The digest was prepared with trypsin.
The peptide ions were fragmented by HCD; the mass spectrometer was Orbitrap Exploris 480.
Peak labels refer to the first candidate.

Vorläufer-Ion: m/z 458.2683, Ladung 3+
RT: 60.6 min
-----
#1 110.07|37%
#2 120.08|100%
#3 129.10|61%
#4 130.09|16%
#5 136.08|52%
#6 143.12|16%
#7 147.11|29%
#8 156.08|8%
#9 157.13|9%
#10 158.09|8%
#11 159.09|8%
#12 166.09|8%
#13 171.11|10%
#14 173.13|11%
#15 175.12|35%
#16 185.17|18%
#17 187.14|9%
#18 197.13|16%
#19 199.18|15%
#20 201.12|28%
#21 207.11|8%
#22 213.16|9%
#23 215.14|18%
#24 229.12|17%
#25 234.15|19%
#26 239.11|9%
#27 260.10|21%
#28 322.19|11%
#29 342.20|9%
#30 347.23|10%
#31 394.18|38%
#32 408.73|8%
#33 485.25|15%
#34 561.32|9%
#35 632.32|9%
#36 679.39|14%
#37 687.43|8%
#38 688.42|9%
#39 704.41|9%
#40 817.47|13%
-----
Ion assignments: y1 = 147.11, y2 = 234.15, y3 = 347.23, y6 = 688.42, b4 = 485.25, y1-H2O = 129.10, y1-NH3 = 130.09, b10-H2O^2 = 561.32
Match: MKQPSLDILLSK, probability 90%
Mods: none
Formula: C61H109N15O18S
Monoisotopic mass: 1371.7796 Da
Error: +2.5 ppm
Bonds covered: 5 of 11
Neutral mass: 1371.783 Da